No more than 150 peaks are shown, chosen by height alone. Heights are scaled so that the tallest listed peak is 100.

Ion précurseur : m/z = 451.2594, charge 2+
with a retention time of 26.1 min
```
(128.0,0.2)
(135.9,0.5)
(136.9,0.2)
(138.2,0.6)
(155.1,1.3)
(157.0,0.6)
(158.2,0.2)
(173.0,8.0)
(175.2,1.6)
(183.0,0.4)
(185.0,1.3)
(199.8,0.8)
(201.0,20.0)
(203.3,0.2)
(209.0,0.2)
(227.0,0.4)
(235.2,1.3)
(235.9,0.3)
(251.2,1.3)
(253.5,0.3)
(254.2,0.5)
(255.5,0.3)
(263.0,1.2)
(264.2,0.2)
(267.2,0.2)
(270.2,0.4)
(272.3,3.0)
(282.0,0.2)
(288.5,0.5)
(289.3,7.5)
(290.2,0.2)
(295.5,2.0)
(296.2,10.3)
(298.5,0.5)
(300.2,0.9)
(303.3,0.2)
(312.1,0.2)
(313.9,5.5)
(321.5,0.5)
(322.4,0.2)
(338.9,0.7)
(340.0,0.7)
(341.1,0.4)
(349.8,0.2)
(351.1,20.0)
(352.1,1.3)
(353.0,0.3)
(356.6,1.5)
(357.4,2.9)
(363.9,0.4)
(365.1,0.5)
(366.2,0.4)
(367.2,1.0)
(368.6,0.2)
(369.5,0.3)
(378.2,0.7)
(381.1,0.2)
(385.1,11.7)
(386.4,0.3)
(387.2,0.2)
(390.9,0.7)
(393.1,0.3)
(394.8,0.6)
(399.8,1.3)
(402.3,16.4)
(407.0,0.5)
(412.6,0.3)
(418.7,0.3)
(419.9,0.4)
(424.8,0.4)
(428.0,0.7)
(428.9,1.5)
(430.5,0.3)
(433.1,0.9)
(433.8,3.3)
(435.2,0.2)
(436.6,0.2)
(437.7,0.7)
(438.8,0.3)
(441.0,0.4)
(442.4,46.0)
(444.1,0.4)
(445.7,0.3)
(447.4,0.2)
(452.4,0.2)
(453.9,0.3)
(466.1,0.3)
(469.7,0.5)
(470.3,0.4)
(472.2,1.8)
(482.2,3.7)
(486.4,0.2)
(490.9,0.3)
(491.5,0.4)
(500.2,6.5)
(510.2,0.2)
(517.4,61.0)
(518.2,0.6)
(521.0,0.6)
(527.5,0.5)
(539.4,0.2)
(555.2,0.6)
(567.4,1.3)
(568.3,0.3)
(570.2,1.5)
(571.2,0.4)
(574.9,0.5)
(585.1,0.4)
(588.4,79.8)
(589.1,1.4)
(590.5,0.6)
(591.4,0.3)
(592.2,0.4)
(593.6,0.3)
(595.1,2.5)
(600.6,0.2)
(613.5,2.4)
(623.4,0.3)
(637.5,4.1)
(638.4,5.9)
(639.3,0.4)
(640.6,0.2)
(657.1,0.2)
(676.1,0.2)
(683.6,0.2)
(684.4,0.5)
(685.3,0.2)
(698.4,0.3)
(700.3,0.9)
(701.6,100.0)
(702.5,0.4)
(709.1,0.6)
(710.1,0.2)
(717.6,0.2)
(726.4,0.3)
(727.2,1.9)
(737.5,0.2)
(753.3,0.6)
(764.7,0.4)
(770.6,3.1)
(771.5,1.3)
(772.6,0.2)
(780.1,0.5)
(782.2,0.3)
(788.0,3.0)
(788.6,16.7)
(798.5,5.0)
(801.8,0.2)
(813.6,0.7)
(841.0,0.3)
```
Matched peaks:
173.0  a2
201.0  b2
272.3  y2-NH3
289.3  y2
296.2  b3-H2O
351.1  y6^2
357.4  a4
385.1  b4
402.3  y3
442.4  precursor-H2O^2
482.2  b5-H2O
517.4  y4
518.2  y4+i
588.4  y5
613.5  b6
701.6  y6
702.5  y6+i
770.6  y7-H2O
771.5  y7-H2O+i
788.6  y7
Proposed peptide: LSLADINR 99%
Molecular formula: C38H68N12O13
Precursor error: +1.5 ppm
Bond coverage: 6 of 7
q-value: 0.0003
Stretches of unproven order: N7-R8

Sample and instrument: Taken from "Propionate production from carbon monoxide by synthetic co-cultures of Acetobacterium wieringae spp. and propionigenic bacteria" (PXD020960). The study's record names Acetobacterium wieringae and Anaerotignum neopropionicum DSM 3847. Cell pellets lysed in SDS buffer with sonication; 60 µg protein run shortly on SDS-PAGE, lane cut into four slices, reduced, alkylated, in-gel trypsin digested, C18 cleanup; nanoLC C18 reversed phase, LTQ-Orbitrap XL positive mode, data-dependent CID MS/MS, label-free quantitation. Protease for the digest: trypsin. Fragment ions were generated by CID. Fragment m/z values are accurate only to about 0.5.